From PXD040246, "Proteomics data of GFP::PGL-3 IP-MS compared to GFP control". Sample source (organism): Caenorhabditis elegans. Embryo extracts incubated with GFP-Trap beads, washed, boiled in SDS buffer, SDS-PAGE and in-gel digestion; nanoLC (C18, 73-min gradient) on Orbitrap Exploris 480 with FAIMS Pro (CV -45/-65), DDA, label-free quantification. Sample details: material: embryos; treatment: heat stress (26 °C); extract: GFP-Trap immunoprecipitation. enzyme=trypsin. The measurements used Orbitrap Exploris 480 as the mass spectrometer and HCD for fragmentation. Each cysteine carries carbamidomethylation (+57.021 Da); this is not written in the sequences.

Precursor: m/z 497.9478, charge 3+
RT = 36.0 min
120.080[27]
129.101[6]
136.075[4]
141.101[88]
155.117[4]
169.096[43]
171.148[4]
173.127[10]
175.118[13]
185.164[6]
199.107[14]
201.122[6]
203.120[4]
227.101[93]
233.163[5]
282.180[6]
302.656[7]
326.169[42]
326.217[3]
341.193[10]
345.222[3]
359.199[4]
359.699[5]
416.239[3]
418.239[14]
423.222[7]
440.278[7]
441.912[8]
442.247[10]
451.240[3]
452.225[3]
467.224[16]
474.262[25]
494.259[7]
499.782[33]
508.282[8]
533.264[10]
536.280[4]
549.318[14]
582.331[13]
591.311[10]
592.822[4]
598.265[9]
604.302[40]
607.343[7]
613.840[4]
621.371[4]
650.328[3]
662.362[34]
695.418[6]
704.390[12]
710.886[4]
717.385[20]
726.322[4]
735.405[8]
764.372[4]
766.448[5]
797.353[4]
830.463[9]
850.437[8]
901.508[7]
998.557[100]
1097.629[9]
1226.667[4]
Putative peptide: APPEVPALIADKDR
Assignment confidence: 0.90
Next best: nothing close
Chemical formula: C66H110N18O21 | Calculated monoisotopic mass: 1490.8093 Da | Error: +8.2 ppm | Intensity explained: 75% | Bonds covered: 12 of 13 | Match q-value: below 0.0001 | Protein: Serine/threonine-protein kinase plk-1 (plk-1, P34331) | Position in protein: 21-34 | Protein's organism: Caenorhabditis elegans | Measured neutral mass: 1490.822 Da | Order taken from the database: K12-D13
Assigned peaks:
y9 998.56
internal PE 227.10
a2 141.10
b2 169.10
internal PEV 326.17
y5 604.30
y12^2 662.36
y9^2 499.78
y13^3 474.26
y6 717.39
y3 418.24
y10^2 549.32
internal PE-CO 199.11
y1 175.12
b6 591.31
y8-H2O^2 442.25
y4 533.26
y7 830.46
y10 1097.63
y12^3 441.91
y5^2 302.66
b5 494.26
internal PPEV 423.22
internal PEVPAL 607.34
y8 901.51
internal PAL 282.18
y6^2 359.20
y11 1226.67
y11^2 613.84
y13^2 710.89